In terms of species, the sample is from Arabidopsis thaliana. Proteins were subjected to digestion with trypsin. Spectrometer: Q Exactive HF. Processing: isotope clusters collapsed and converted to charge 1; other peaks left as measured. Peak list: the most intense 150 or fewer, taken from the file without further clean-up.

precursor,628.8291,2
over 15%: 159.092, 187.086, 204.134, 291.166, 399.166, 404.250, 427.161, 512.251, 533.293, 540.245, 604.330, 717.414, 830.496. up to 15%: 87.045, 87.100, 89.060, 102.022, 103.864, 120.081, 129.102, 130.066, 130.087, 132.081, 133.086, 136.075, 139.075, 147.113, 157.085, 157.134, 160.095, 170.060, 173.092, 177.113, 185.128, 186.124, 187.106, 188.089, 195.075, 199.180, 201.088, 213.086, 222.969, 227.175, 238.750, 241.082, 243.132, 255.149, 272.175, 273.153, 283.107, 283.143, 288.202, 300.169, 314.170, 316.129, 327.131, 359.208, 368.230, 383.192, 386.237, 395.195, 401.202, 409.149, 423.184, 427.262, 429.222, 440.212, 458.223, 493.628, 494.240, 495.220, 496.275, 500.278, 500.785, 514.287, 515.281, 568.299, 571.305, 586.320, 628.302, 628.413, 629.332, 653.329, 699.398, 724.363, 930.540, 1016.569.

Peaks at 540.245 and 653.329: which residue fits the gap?
For a gap of 113.084, the match is leucine or isoleucine (L/I), with residue mass 113.084.

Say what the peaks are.
y1 = 147.113 | y2 = 204.134 | y3 = 291.166 | y4 = 404.250 | y5 = 533.293 | y6 = 604.330 | y7 = 717.414 | y7^2 = 359.208 | y8 = 830.496 | y9 = 1016.569 | b2 = 241.082 | b3 = 427.161 | b4 = 540.245 | b5 = 653.329 | b6 = 724.363 | y1-H2O = 129.102 | y1-NH3 = 130.087 | y2-H2O = 186.124 | y2-NH3 = 187.106 | y3-H2O = 273.153 | y4-H2O = 386.237 | y5-H2O = 515.281 | y6-H2O = 586.320 | y7-H2O = 699.398 | y9-NH3^2 = 500.278 | b3-H2O = 409.149 | a2 = 213.086 | a3 = 399.166 | a4 = 512.251 | int(LA-CO) = 157.134 | int(AE-CO) = 173.092 | int(LA) = 185.128 | int(LL-CO) = 199.180 | int(AE) = 201.088 | int(LL) = 227.175 | int(EL) = 243.132 | int(WL-CO) = 272.175 | int(WL) = 300.169 | int(LAE) = 314.170 | int(EW) = 316.129 | int(AELS) = 401.202 | Imm-W = 159.092 | Imm-W 13C = 160.095

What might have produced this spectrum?
(pyro)-QEWLLAELSGK, probability 0.99

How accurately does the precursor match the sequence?
The m/z should be 628.8297 in theory, so the error is -1.0 ppm.

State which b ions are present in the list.
b2, b3, b4, b5 and b6.

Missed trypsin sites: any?
No site was missed.

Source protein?
Phosphoenolpyruvate carboxylase 3 (PPC3, Q84VW9), residues 484 to 494; the same sequence is also encoded elsewhere (other genes: 1).